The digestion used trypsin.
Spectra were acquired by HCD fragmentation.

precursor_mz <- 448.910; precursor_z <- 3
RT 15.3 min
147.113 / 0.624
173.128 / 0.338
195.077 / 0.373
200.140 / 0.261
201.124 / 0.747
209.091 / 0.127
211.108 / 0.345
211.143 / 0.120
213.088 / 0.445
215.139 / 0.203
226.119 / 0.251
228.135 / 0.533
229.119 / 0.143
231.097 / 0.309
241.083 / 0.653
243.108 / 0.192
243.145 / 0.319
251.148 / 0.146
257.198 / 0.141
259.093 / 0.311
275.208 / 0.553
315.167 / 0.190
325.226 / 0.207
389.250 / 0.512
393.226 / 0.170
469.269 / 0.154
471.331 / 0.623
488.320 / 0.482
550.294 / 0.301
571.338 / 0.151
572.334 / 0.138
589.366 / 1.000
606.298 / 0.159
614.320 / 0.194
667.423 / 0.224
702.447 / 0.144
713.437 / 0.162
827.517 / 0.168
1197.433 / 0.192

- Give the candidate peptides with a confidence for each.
  VQEGDNITVNKK 99%

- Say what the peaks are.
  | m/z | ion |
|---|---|
| 147.113 | y1 |
| 275.208 | y2 |
| 389.250 | y3 |
| 488.320 | y4 |
| 589.366 | y5 |
| 702.447 | y6 |
| 228.135 | b2 |
| 257.198 | y2-H2O |
| 572.334 | y5-NH3 |
| 550.294 | y10-H2O^2+ |
| 614.320 | y11-H2O^2+ |
| 211.108 | b2-NH3 |
| 200.140 | a2 |
| 173.128 | internal TV-CO |
| 201.124 | internal TV |
| 215.139 | internal IT |
| 243.145 | internal NK |
| 315.167 | internal TVN |